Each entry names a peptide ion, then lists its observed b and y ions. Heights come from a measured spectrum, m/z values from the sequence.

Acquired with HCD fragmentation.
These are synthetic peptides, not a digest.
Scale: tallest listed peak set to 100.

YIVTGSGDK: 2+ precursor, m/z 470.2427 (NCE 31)
147.113 4 y1+
262.140 4 y2+
277.155 29 b2+
319.161 8 y3+
332.169 1 y7++
376.223 2 b3+
388.711 1 y8++
406.193 5 y4+
463.215 20 y5+
477.271 1 b4+
564.262 37 y6+
663.331 100 y7+
678.346 1 b7+
776.415 10 y8+

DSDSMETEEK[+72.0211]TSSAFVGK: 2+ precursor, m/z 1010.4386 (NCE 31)
147.113 22 y1+
203.066 24 b2+
204.134 100 y2+
303.203 54 y3+
318.093 15 b3+
405.125 40 b4+
450.271 25 y4+
498.772 1 y9++
521.308 15 y5+
536.166 11 b5+
563.293 1 y10++
608.340 31 y6+
665.208 14 b6+
678.338 1 y12++
695.372 35 y7+
766.256 10 b7+
796.420 69 y8+
808.380 3 y14++
851.896 4 y15++
895.299 13 b8+
909.409 3 y16++
996.536 30 y9+
1024.341 6 b9+
1125.579 27 y10+
1224.457 8 b10+
1254.621 51 y11+
1325.505 4 b11+
1355.669 45 y12+
1484.712 31 y13+
1570.606 3 b14+
1615.752 6 y14+

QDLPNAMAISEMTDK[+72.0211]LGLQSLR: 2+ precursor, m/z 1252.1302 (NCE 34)
175.119 21 y1+
244.093 41 b2+
288.203 5 y2+
357.177 29 b3+
375.235 15 y3+
503.294 16 y4+
616.378 7 y5+
639.310 4 b6+
673.399 43 y6+
770.350 4 b7+
786.483 17 y7+
841.387 6 b8+
954.471 2 b9+
986.599 61 y8+
1101.626 17 y9+
1202.674 26 y10+
1333.714 31 y11+
1462.757 20 y12+
1549.789 100 y13+
1662.873 37 y14+
1733.910 42 y15+
1864.951 17 y16+
1935.988 5 y17+

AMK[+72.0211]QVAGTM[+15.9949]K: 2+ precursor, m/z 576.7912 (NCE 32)
147.113 62 y1+
203.085 26 b2+
262.131 3 y5++
294.148 27 y2+
395.196 18 y3+
403.201 100 b3+
452.217 61 y4+
475.752 46 y8++
523.254 92 y5+
531.260 24 b4+
541.273 15 y9++
622.323 86 y6+
630.328 12 b5+
750.381 65 y7+
758.387 1 b7+
950.498 63 y8+
1006.470 1 b9+
1081.538 2 y9+

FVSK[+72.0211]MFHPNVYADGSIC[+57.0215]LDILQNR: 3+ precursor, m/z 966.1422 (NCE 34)
175.119 42 y1+
247.144 12 b2+
289.162 8 y2+
417.220 12 y3+
530.305 28 y4+
643.389 21 y5+
758.416 30 y6+
871.500 21 y7+
933.448 7 b16++
949.460 100 b7+
1043.013 10 y18++
1259.624 9 b10+
1288.668 12 y11+

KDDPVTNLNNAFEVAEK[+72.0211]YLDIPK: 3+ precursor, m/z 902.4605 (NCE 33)
147.113 13 y1+
244.129 2 b2+
244.166 100 y2+
328.666 1 b6++
357.250 18 y3+
359.156 14 b3+
456.209 2 b4+
472.277 20 y4+
474.774 3 y7++
499.251 2 b9++
555.277 16 b5+
556.273 19 b10++
574.814 1 y9++
585.361 13 y5+
591.791 27 b11++
656.325 10 b6+
665.325 3 b12++
729.847 6 b13++
748.424 24 y6+
770.368 9 b7+
779.381 2 b14++
814.899 1 b15++
879.421 1 b16++
883.452 10 b8+
948.540 17 y7+
979.479 2 b17++
997.495 11 b9+
1077.583 21 y8+
1111.538 7 b10+
1148.620 34 y9+
1182.575 24 b11+
1231.608 1 b21++
1247.688 14 y10+
1329.643 7 b12+
1376.731 10 y11+
1458.686 12 b13+
1523.799 8 y12+
1557.754 6 b14+
1594.836 1 y13+
1628.792 3 b15+
1757.834 5 b16+
1957.950 1 b17+

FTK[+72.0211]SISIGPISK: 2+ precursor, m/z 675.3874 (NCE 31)
147.113 100 y1+
234.145 15 y2+
249.123 8 b2+
347.229 2 y3+
425.239 2 b7++
444.282 11 y4+
449.239 8 b3+
501.303 20 y5+
502.277 2 b9++
536.271 5 b4+
614.387 9 y6+
649.356 2 b5+
701.419 47 y7+
736.388 3 b6+
814.503 18 y8+
901.535 25 y9+
906.493 1 b8+
1101.651 6 y10+

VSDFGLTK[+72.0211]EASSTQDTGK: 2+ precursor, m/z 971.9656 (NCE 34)
147.113 38 y1+
187.108 17 b2+
204.134 81 y2+
302.135 57 b3+
305.182 39 y3+
420.209 33 y4+
506.225 20 b5+
548.267 30 y5+
649.315 63 y6+
736.347 60 y7+
823.379 75 y8+
894.416 100 y9+
1023.459 82 y10+
1223.575 84 y11+
1324.623 95 y12+
1437.707 27 y13+
1494.728 37 y14+

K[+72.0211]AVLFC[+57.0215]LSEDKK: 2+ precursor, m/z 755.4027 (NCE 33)
147.113 7 y1+
272.160 65 b2+
275.208 18 y2+
371.229 100 b3+
390.235 9 y3+
484.313 7 b4+
519.277 5 y4+
606.309 18 y5+
631.381 2 b5+
719.393 14 y6+

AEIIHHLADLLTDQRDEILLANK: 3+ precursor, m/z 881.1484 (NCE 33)
147.113 48 y1+
201.087 50 b2+
261.156 92 y2+
314.171 72 b3+
332.193 71 y3+
427.255 9 b4+
445.277 35 y4+
500.764 14 b9++
536.311 28 y9++
557.306 13 b10++
558.361 15 y5+
564.314 83 b5+
600.341 59 y10++
671.445 9 y6+
701.373 43 b6+
708.378 3 y12++
764.920 3 y13++
814.457 38 b7+
821.462 21 y14++
863.965 3 b15++
878.976 6 y15++
885.494 14 b8+
914.494 27 y16++
915.515 15 y8+
921.479 10 b16++
971.036 51 y17++
986.000 54 b17++
1000.521 41 b9+
1039.566 84 y18++
1042.542 78 b18++
1071.616 5 y9+
1099.084 100 b19++
1108.095 42 y19++
1113.605 14 b10+
1155.626 44 b20++
1164.637 9 y20++
1191.145 30 b21++
1199.674 15 y10+
1226.689 12 b11+
1248.166 11 b22++
1314.701 5 y11+
1415.749 10 y12+
1442.764 39 b13+
1528.833 6 y13+
1827.981 6 y16+

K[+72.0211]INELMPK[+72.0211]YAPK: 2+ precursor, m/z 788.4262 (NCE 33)
147.113 13 y1+
244.166 30 y2+
314.207 28 b2+
315.203 19 y3+
428.250 20 b3+
478.266 21 y4+
557.293 24 b4+
670.377 6 b5+
678.382 4 y5+
775.435 100 y6+
801.417 2 b6+
906.475 44 y7+
1019.559 23 y8+
1148.602 12 y9+
1262.645 57 y10+
1375.729 20 y11+